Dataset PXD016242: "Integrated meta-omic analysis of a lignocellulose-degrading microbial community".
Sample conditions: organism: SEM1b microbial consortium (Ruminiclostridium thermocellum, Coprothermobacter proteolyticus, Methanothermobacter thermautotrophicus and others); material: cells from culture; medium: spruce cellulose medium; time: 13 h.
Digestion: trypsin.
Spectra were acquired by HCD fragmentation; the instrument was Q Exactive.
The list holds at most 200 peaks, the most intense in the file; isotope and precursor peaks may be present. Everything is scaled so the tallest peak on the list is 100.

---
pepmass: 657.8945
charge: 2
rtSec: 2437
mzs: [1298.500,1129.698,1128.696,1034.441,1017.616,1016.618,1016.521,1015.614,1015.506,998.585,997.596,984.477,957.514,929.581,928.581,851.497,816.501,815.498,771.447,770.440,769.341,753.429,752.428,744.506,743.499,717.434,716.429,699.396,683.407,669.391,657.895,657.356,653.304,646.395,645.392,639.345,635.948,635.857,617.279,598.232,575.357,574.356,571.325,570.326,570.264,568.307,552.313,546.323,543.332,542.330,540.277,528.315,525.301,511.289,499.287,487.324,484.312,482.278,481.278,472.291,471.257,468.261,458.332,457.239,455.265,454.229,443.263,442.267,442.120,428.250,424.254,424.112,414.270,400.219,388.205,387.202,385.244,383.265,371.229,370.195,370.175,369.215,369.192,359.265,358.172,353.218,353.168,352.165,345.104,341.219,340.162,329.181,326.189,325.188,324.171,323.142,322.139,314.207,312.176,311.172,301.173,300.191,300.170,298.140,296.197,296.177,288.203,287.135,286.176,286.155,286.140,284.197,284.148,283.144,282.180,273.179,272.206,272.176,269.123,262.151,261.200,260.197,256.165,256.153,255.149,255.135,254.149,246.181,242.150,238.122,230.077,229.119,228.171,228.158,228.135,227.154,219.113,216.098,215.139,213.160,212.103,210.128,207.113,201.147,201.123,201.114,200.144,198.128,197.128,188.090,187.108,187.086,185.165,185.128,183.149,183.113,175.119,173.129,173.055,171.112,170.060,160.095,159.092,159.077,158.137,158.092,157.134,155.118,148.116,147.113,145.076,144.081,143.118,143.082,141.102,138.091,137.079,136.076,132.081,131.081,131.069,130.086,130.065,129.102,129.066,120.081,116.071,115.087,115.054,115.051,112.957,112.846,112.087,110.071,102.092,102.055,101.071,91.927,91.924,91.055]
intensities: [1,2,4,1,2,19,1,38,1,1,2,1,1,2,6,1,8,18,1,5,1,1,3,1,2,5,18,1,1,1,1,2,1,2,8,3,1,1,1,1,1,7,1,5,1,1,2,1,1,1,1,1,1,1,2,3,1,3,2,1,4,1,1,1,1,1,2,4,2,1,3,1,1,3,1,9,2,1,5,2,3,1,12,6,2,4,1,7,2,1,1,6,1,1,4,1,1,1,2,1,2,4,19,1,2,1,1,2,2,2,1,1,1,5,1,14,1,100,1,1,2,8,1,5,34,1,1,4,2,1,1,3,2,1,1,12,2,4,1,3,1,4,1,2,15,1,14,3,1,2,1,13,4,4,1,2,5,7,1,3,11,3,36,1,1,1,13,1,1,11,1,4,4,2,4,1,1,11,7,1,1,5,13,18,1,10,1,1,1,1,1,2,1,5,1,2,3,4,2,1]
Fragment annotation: 101.071 [immonium Q], 115.087 [internal-AA-CO], 129.102 [y1-H2O], 130.086 [y1-NH3], 131.081 [internal-AS-CO], 143.082 [internal-AA], 143.118 [internal-VA-CO], 147.113 [y1], 148.116 [y1 isotope], 159.077 [internal-AS], 159.092 [immonium W], 160.095 [immonium W isotope], 171.112 [internal-VA], 173.129 [internal-IS-CO], 183.113 [internal-IS-H2O], 185.165 [internal-IV-CO], 201.123 [internal-IS], 213.160 [internal-IV], 216.098 [internal-SQ], 228.171 [y2-H2O], 242.150 [internal-QL], 246.181 [y2], 269.123 [internal-ASQ-H2O], 272.176 [a2], 273.179 [a2 isotope], 282.180 [internal-SIV-H2O], 284.197 [internal-IVA], 287.135 [internal-ASQ], 296.197 [internal-ISI-H2O], 300.170 [b2], 300.191 [internal-SIV], 301.173 [b2 isotope], 311.172 [internal-SQL-H2O], 314.207 [internal-ISI], 329.181 [internal-SQL], 341.219 [internal-QLV], 358.172 [internal-AASQ], 359.265 [y3], 369.192 [b3-H2O], 370.195 [b3-H2O isotope], 371.229 [internal-SIVA], 387.202 [b3], 388.205 [b3 isotope], 400.219 [internal-ASQL], 428.250 [internal-SQLV], 482.278 [b4-H2O], 487.324 [y4], 574.356 [y5], 575.357 [y5 isotope], 645.392 [y6], 646.395 [y6 isotope], 657.895 [p²⁺], 699.396 [y7-NH3], 716.429 [y7], 717.434 [y7 isotope], 815.498 [y8], 816.501 [y8 isotope], 928.581 [y9], 929.581 [y9 isotope], 997.596 [y10-H2O], 998.585 [y10-NH3], 1015.614 [y10], 1016.618 [y10 isotope], 1017.616 [y10 2nd isotope], 1128.696 [y11], 1129.698 [y11 isotope]
ID: WISIVAASQLVK
Confidence: firm, 99%
Mods: none | Calculated mass: 1313.7707 Da | Error: +2.8 ppm | Share of listed intensity explained: 59% | Bonds covered: 11 of 11 | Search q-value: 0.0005 | Protein: Aminoglycoside phosphotransferase (Cthe_0424, A3DCI3) | Organism: Acetivibrio thermocellus